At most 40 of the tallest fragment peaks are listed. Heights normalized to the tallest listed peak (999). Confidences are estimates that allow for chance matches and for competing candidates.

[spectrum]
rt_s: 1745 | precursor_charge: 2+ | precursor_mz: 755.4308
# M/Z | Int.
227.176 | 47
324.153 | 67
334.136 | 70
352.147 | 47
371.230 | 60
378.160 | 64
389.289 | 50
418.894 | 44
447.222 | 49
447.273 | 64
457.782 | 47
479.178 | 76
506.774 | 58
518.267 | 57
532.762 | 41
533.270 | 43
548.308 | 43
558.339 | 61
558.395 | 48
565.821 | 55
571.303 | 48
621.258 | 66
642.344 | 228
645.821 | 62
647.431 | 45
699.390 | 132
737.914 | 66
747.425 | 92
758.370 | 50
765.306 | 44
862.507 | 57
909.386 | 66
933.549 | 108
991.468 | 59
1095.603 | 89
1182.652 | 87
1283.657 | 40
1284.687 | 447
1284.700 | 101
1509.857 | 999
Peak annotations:
558.40,y5
1095.60,y10
548.31,y10++
1182.65,y11 +S
642.34,y12++ +T
227.18,b2 +II
991.47,b10-H2O
1509.86,prec
Hits:
1. IITSYAESSGILKK, strong
PTMs: none
Molecular formula: C68H116N16O22
Precursor mass error: +1.3 ppm
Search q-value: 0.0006
Stretches of unproven order: Y5-S9, G10-K14

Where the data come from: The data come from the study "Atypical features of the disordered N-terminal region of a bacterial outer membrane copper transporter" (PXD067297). The analysed material came from Caulobacter vibrioides NA1000. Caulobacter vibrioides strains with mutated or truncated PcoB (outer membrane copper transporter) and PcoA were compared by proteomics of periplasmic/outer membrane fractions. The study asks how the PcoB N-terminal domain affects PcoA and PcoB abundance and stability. Experimental condition: strain: NA1000; medium: PYE. The proteins underwent trypsin digestion. Acquisition instrument: timsTOF Pro.